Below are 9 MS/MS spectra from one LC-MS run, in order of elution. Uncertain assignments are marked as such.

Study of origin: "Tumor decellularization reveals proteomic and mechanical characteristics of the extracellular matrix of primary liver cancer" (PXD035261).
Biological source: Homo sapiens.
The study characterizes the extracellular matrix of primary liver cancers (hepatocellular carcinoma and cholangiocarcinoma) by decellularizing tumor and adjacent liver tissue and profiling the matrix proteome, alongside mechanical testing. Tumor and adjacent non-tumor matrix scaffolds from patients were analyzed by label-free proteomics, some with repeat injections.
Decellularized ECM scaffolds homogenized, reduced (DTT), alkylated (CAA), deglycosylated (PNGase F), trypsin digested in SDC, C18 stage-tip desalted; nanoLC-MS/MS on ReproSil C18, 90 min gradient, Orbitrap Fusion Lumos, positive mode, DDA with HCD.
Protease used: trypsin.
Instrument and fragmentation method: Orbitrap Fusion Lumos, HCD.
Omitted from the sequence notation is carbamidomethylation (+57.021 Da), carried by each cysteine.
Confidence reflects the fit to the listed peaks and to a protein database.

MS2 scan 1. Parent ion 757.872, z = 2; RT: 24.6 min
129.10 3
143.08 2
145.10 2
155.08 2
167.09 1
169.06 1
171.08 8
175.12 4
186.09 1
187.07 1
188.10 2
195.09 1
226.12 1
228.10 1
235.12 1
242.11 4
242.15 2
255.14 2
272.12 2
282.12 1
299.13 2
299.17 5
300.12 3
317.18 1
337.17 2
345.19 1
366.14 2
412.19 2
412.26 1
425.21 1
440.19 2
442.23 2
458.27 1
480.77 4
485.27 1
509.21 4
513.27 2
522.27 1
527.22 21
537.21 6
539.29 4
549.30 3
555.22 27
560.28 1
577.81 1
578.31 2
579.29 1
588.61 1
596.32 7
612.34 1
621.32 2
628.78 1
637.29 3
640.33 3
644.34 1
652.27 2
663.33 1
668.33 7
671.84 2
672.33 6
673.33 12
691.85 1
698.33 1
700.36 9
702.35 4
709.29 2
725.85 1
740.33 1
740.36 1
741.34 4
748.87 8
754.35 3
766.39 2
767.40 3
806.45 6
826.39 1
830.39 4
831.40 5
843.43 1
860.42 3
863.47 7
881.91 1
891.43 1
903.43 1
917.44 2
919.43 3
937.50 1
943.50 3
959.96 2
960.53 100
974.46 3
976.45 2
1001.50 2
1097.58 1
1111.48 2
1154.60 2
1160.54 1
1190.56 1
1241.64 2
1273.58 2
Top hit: DGTSGHPGPIGPP(ox)GPR - 65%; else DGTSGHPGPIGPPGP(ox)R - 10%; else anything else - 25%
Observed mass: 1513.729 Da
Fragment annotation (top candidate): internal P(ox)G-CO = 143.08 | internal PG = 155.08 | internal GH-CO = 167.09 | internal P(ox)G = 171.08 | y1 = 175.12 | internal GH = 195.09 | internal HP = 235.12 | y2-NH3 = 255.14 | internal SGH = 282.12 | y4-NH3 = 425.21 | y10^2 = 480.77 | y5-NH3 = 522.27 | a6 = 527.22 | b6-H2O = 537.21 | y5 = 539.29 | y11^2 = 549.30 | b6 = 555.22 | y12^2 = 577.81 | y6-NH3 = 579.29 | y6 = 596.32 | y13^2 = 621.32 | b7 = 652.27 | y14-NH3^2 = 663.33 | y14^2 = 671.84 | y15^2 = 700.36 | b8 = 709.29 | prec-H2O^2 = 748.87 | y8 = 806.45 | y9 = 863.47 | a10 = 891.43 | b10 = 919.43 | y10-NH3 = 943.50 | y10 = 960.53 | b11 = 976.45 | y11 = 1097.58 | y12 = 1154.60 | y13 = 1241.64

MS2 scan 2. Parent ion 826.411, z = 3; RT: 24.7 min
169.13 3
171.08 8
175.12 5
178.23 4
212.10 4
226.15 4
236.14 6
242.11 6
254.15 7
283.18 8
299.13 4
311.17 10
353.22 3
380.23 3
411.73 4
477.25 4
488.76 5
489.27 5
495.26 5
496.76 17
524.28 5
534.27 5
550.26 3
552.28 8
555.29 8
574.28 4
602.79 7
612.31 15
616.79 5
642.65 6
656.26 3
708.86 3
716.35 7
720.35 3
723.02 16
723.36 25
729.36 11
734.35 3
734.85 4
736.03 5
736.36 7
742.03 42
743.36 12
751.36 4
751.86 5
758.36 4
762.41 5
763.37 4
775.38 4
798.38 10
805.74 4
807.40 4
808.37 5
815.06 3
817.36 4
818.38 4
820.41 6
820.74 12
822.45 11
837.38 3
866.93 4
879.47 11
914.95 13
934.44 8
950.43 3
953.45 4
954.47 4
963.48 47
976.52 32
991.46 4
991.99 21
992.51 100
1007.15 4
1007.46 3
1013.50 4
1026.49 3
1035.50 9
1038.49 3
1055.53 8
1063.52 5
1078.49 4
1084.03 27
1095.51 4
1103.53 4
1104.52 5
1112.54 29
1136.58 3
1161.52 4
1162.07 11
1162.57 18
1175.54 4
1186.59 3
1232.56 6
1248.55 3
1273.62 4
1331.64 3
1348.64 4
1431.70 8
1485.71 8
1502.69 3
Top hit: GPVGPSGPPGKDGTSGHP(ox)GPIGP(ox)P(ox)GPR - 45%; else GPVGPSGPPGKDGTSGHP(ox)GPIGPP(ox)GP(ox)R - 30%; else anything else - 25%
Observed mass: 2476.211 Da
Fragment annotation (top candidate): internal P(ox)G = 171.08 | y1 = 175.12 | a3 = 226.15 | b3-H2O = 236.14 | internal GPS = 242.11 | b3 = 254.15 | a4 = 283.18 | internal GPSG = 299.13 | b4 = 311.17 | internal PPGK = 380.23 | y8^2 = 411.73 | b6-H2O = 477.25 | b6 = 495.26 | y10^2 = 496.76 | a7 = 524.28 | b7-H2O = 534.27 | b7 = 552.28 | y5 = 555.29 | y6 = 612.31 | y15^2 = 716.35 | b17-H2O^2 = 734.35 | b17-H2O^2 M+1 = 734.85 | y24^3 = 742.03 | b17^2 = 743.36 | y26^3 = 807.40 | prec-H2O^3 = 820.41 | prec-NH3^3 = 820.74 | y8 = 822.45 | y9 = 879.47 | y19^2 = 914.95 | y20-H2O^2 = 954.47 | y20^2 = 963.48 | y21^2 = 991.99 | y10 = 992.51 | y22-H2O^2 = 1026.49 | y22^2 = 1035.50 | y23^2 = 1084.03 | y24^2 = 1112.54 | y25^2 = 1162.07 | y25^2 M+1 = 1162.57 | y12 = 1186.59 | y13 = 1273.62 | b16 = 1348.64 | y15 = 1431.70 | b17 = 1485.71

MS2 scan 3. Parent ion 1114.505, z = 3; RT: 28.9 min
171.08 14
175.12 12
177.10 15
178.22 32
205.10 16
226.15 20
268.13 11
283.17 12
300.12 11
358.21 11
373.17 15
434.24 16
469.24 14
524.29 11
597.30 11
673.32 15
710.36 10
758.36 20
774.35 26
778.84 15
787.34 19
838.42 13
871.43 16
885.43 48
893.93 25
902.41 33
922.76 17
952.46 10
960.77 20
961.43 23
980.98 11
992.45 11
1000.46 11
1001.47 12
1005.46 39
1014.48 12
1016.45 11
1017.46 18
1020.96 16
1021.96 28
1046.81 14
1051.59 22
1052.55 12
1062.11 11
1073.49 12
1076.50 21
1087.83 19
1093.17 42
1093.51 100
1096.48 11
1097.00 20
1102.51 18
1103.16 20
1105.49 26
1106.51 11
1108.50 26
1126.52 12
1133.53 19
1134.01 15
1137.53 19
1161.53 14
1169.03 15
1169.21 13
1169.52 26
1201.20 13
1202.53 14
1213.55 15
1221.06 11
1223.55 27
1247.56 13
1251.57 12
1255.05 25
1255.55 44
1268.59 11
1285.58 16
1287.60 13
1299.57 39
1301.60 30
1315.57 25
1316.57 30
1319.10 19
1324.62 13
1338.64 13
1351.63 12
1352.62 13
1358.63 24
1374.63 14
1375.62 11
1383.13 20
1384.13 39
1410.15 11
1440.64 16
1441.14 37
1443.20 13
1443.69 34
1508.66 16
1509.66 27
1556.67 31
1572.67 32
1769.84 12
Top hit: GFSGLDGAKGDAGPAGPKGEP(ox)GSP(ox)GENGAP(ox)GQM(ox)GPR - 30%; else GFSGLDGAKGDAGPAGPKGEP(ox)GSP(ox)GENGAP(ox)GQMGP(ox)R - 10%; else anything else - 60%
Observed mass: 3340.493 Da
Fragment annotation (top candidate): y1 = 175.12 | a2 = 177.10 | b2 = 205.10 | internal GPK = 283.17 | internal GEP(ox) = 300.12 | internal SGLD = 373.17 | y7-CH4SO = 710.36 | y7 = 774.35 | y9-CH4SO = 838.42 | b20^2 = 885.43 | y9 = 902.41 | y10-CH4SO = 952.46 | y20^2 = 992.45 | b11 = 1005.46 | y10 = 1016.45 | y21^2 = 1020.96 | b12 = 1076.50 | prec-CH4SO^3 = 1093.17 | prec-CH4SO^3 M+1 = 1093.51 | y23-NH3^2 = 1096.48 | prec-H2O^3 = 1108.50 | b13 = 1133.53 | y25^2 = 1169.03 | y25^2 M+1 = 1169.52 | y12 = 1202.53 | b14-NH3 = 1213.55 | y13-CH4SO = 1251.57 | y27^2 = 1255.05 | y27^2 M+1 = 1255.55 | b15 = 1301.60 | y13 = 1315.57 | y13 M+1 = 1316.57 | y28^2 = 1319.10 | b16 = 1358.63 | y30-NH3^2 = 1374.63 | y30^2 = 1383.13 | y31^2 = 1440.64 | y31^2 M+1 = 1441.14 | y16-CH4SO = 1508.66 | y16-CH4SO M+1 = 1509.66 | y16 = 1572.67 | b20 = 1769.84

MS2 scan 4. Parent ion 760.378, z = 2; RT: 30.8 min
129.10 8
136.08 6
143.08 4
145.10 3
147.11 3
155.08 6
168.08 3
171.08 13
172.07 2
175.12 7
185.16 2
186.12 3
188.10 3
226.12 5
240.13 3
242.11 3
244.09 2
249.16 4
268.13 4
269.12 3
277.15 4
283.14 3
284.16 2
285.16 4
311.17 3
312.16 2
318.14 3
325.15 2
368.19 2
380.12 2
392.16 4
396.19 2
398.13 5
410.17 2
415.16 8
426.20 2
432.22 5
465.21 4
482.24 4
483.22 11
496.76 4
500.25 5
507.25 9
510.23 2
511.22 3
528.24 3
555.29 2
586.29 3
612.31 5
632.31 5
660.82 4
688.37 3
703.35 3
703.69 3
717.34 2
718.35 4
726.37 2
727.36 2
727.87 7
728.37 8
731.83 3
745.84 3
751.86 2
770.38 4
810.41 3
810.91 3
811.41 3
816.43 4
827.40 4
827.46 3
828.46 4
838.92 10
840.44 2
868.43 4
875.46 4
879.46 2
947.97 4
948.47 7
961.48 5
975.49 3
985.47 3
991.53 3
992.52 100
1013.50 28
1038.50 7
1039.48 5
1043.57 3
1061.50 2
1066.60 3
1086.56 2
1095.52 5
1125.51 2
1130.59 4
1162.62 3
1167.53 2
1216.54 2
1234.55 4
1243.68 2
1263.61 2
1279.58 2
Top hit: DGANGIP(ox)GPIGP(ox)P(ox)GPR - 35%; else DGANGIP(ox)GPIGPP(ox)GP(ox)R - 35%; else anything else - 30%
Observed mass: 1518.741 Da
Fragment annotation (top candidate): y1 = 175.12 | b3 = 244.09 | internal P(ox)GP = 268.13 | internal GIP(ox) = 284.16 | internal NGI = 285.16 | b5-NH3 = 398.13 | b5 = 415.16 | y10^2 = 496.76 | a6 = 500.25 | b6-H2O = 510.23 | b6-NH3 = 511.22 | b6 = 528.24 | y5 = 555.29 | y6 = 612.31 | y9 = 879.46 | y10-NH3 = 975.49 | y10 = 992.52 | y12 = 1162.62

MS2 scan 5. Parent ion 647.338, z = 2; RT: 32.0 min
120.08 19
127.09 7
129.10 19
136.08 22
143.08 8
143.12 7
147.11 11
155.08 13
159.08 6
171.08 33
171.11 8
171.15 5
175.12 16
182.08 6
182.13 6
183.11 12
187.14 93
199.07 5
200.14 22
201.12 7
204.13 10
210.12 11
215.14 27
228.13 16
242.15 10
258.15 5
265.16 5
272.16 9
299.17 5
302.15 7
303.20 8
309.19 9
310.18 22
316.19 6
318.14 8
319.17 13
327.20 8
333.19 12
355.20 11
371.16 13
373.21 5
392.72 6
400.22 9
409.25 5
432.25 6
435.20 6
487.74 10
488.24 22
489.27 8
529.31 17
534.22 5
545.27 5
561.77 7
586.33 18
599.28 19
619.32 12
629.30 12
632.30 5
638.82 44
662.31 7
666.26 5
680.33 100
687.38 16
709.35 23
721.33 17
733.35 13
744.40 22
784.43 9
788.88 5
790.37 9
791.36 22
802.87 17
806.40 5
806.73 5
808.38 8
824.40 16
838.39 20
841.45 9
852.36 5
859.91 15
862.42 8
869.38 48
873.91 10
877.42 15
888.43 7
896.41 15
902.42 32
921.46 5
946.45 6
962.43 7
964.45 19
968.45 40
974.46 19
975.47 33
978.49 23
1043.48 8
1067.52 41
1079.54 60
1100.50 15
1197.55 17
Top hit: TITGLQPGTDYK - 99%
Formula: C57H92N14O20 | Intensity explained: 35% | Protein: Fibronectin (FN1, P02751) | Taxon: Homo sapiens | Observed mass: 1292.661 Da
Fragment annotation: y1-H2O = 129.10 | Y immonium = 136.08 | y1 = 147.11 | a2 = 187.14 | b2 = 215.14 | internal ITG = 272.16 | internal GLQ = 299.17 | y2 = 310.18 | b3 = 316.19 | b4-H2O = 355.20 | internal PGTD = 371.16 | b4 = 373.21 | internal TGLQ = 400.22 | internal PGTDY = 534.22 | prec-NH3^2 = 638.82 | y6-H2O = 662.31 | y6 = 680.33 | y7-H2O = 790.37 | y7-NH3 = 791.36 | y7 = 808.38 | y8 = 921.46 | y9 = 978.49 | y10 = 1079.54

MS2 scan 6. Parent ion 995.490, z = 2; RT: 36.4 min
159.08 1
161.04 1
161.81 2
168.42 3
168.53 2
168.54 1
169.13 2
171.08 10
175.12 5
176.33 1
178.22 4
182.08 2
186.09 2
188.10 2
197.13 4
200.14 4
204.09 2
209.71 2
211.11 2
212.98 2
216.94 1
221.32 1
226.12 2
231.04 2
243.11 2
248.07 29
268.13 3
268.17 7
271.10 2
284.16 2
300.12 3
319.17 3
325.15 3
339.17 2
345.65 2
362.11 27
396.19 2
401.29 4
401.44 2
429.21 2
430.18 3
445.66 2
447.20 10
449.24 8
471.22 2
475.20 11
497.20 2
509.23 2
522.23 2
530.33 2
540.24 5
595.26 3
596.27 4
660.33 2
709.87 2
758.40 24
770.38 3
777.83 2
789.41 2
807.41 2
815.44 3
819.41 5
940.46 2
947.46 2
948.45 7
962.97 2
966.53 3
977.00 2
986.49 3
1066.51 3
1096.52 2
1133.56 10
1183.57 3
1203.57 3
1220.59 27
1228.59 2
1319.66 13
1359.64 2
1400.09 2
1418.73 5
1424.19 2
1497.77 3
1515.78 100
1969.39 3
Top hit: SCNIPVVSGKECEEIIR - 99%
Formula: C82H140N24O29S2 | Intensity explained: 67% | Protein: Fibrinogen beta chain (FGB, P02675) | Taxon: Homo sapiens | Observed mass: 1988.965 Da
Fragment annotation: internal PV-CO = 169.13 | y1 = 175.12 | internal PV = 197.13 | b2 = 248.07 | b3 = 362.11 | y3 = 401.29 | a4 = 447.20 | b4 = 475.20 | y4 = 530.33 | y11^2 = 660.33 | y12^2 = 709.87 | y13^2 = 758.40 | b7 = 770.38 | y6 = 819.41 | y7 = 948.45 | prec-H2O^2 = 986.49 | y9 = 1133.56 | y10-NH3 = 1203.57 | y10 = 1220.59 | y11 = 1319.66 | y12 = 1418.73 | y13-H2O = 1497.77 | y13 = 1515.78

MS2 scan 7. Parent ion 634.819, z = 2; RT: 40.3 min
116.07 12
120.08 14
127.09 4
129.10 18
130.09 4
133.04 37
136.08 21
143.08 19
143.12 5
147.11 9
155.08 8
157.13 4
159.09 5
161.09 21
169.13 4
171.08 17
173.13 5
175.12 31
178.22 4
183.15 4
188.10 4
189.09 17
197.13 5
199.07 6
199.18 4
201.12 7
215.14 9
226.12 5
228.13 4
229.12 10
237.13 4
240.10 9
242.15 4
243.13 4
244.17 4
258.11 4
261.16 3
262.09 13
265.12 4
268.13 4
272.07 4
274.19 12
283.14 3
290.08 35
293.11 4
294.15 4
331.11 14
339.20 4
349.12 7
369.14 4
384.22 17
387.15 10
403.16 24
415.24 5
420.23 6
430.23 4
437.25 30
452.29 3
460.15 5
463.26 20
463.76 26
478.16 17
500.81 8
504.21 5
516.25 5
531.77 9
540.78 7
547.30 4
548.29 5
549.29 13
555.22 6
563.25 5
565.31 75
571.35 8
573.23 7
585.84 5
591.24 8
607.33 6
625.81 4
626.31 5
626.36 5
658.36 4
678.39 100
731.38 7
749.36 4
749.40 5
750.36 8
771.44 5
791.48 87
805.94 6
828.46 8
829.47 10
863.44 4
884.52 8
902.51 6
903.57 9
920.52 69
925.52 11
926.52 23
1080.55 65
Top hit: STCELIQYVR - 99%
Formula: C54H89N15O18S | Intensity explained: 63% | Protein: Collagen alpha-6(VI) chain (COL6A6, A6NMZ7) | Taxon: Homo sapiens | Observed mass: 1267.623 Da
Fragment annotation: C(cam) immonium = 133.04 | Y immonium = 136.08 | a2 = 161.09 | b2-H2O = 171.08 | y1 = 175.12 | b2 = 189.09 | internal EL-CO = 215.14 | internal IQ = 242.15 | internal EL = 243.13 | internal TC = 262.09 | internal CE-H2O = 272.07 | y2 = 274.19 | internal CE = 290.08 | b3-H2O = 331.11 | b3 = 349.12 | internal CEL = 403.16 | y3-NH3 = 420.23 | y3 = 437.25 | b4-H2O = 460.15 | b4 = 478.16 | internal TCEL = 504.21 | internal CELI = 516.25 | y8-H2O^2 = 531.77 | y8^2 = 540.78 | y4-H2O = 547.30 | y4-NH3 = 548.29 | a5 = 563.25 | y4 = 565.31 | b5-H2O = 573.23 | b5 = 591.24 | prec-H2O^2 = 625.81 | prec-H2O^2 M+1 = 626.31 | y5 = 678.39 | y6 = 791.48 | y7-H2O = 902.51 | y7 = 920.52 | y8 = 1080.55

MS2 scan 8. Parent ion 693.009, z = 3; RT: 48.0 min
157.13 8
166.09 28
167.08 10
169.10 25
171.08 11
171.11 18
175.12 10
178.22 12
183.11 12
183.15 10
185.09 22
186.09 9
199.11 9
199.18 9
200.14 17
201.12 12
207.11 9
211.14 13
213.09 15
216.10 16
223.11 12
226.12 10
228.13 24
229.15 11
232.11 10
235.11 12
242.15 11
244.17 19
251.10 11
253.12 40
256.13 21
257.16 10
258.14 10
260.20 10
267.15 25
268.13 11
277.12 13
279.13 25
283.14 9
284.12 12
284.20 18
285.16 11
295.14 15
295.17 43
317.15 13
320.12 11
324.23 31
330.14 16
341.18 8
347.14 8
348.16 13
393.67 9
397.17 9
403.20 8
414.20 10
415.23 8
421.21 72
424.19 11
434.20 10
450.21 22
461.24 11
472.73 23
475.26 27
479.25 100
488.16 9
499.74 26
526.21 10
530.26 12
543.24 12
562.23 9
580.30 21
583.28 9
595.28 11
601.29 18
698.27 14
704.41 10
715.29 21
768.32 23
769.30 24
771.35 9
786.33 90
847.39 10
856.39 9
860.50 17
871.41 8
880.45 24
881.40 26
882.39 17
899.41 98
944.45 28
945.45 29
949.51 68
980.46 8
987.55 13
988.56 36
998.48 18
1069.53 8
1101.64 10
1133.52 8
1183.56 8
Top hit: QVADEGDALVAGGVSQTPSYL - 99%
Formula: C89H141N23O34 | Intensity explained: 37% | Protein: Betaine--homocysteine S-methyltransferase 1 (BHMT, Q93088) | Taxon: Homo sapiens | Observed mass: 2076.005 Da
Fragment annotation: internal AGG = 186.09 | a2 = 200.14 | b2 = 228.13 | internal ALV = 284.20 | internal VAGG = 285.16 | y2 = 295.17 | internal SQT = 317.15 | internal PSY-H2O = 330.14 | internal PSY = 348.16 | b4-NH3 = 397.17 | b4 = 414.20 | y4-H2O = 461.24 | y4 = 479.25 | b5-NH3 = 526.21 | b5 = 543.24 | y5 = 580.30 | b7-NH3 = 698.27 | b7 = 715.29 | b8-H2O = 768.32 | b8-NH3 = 769.30 | b8 = 786.33 | a9 = 871.41 | b9-H2O = 881.40 | b9-NH3 = 882.39 | b9 = 899.41 | b10 = 998.48 | b13 = 1183.56

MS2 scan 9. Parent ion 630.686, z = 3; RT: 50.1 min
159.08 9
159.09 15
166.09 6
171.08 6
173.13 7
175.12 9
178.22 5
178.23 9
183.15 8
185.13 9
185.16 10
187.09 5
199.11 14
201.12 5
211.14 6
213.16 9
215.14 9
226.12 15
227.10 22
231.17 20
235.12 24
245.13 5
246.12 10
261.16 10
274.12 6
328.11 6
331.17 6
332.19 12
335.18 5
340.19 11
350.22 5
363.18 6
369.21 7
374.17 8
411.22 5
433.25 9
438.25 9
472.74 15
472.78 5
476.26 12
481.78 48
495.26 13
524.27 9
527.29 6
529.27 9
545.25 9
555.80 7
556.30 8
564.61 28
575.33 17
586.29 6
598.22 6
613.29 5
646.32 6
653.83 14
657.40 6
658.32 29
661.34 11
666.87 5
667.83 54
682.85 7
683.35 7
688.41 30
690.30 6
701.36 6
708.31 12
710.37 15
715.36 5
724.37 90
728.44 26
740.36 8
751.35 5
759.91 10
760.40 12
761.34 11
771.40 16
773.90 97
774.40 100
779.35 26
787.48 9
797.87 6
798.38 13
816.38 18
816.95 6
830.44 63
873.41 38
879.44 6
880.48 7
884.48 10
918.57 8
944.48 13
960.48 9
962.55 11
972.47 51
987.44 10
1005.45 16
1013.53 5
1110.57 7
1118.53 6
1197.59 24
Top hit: SAGSRIEDGVPQHLVLVL - 99%
Formula: C83H140N24O26 | Intensity explained: 46% | Protein: Collagen alpha-3(VI) chain (COL6A3, P12111) | Taxon: Homo sapiens | Observed mass: 1889.036 Da
Fragment annotation: b2 = 159.08 | y2-H2O = 213.16 | y2 = 231.17 | internal HLV = 350.22 | internal PQH = 363.18 | internal PQHL = 476.26 | internal PQHLV = 575.33 | b13^2 = 667.83 | b7-H2O = 683.35 | internal PQHLVL = 688.41 | b7 = 701.36 | b14-H2O^2 = 715.36 | b14^2 = 724.37 | b15^2 = 773.90 | b15^2 M+1 = 774.40 | b8-H2O = 798.38 | b8 = 816.38 | b16^2 = 830.44 | b9 = 873.41 | y8 = 918.57 | a10 = 944.48 | b10 = 972.47 | b12 = 1197.59